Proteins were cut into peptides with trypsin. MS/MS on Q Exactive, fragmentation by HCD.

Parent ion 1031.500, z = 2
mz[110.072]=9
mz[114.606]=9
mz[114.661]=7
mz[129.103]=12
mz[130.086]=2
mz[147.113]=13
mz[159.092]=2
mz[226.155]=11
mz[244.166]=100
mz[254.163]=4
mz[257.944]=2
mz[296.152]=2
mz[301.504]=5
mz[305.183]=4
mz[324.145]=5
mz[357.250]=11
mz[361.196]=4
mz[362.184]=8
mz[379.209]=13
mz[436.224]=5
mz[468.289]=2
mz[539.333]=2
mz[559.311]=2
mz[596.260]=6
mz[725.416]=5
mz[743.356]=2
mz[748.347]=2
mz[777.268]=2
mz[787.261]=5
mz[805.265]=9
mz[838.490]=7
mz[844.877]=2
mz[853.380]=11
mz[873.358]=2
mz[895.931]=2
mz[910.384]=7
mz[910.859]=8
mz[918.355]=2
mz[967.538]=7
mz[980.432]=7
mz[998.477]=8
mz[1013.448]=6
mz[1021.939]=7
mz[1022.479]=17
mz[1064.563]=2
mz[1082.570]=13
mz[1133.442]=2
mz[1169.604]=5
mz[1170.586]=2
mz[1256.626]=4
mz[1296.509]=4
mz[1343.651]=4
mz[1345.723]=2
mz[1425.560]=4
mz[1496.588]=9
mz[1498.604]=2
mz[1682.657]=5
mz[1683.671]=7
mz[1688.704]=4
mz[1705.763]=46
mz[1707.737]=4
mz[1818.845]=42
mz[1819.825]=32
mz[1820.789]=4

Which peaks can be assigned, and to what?
147.113 [y1 +K], 244.166 [y2 +P], 357.250 [y3 +I], 559.311 [y5 +SD], 980.432 [y9], 254.163 [b2 +RP], 468.289 [b4 +TL], 539.333 [b5 +A], 725.416 [b6 +W], 838.490 [b7 +L], 967.538 [b8 +E], 1082.570 [b9 +D], 1169.604 [b10 +S], 1256.626 [b11 +S], 1343.651 [b12 +S], 1705.763 [b15 +C(+57.02)SD], 853.380 [b15++], 1818.845 [b16 +I], 129.103 [y1-H2O], 130.086 [y1-NH3], 226.155 [y2-H2O], 895.931 [y16-H2O++], 1064.563 [b9-H2O], 743.356 [b13-H2O++], 1688.704 [b15-NH3], 844.877 [b15-NH3++], 1022.479 [p-H2O++], 159.092 [imm W]

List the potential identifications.
RPTLAWLEDSSSC(+57.02)SDIPK
Match confidence: very strong
Also possible: none

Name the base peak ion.
It is y2 at m/z 244.166: the last 2 residues (PK), charge 1+.

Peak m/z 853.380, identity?
m/z 853.380 is b15++: the first 15 residues (RPTLAWLEDSSSCSD), charge 2+.

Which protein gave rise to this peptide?
Dual E2 ubiquitin-conjugating enzyme/E3 ubiquitin-protein ligase BIRC6 (BIRC6, Q9NR09, Homo sapiens), residues 451 to 468 (not unique: other genes encoding it, 27).

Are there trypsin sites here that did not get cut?
None were missed.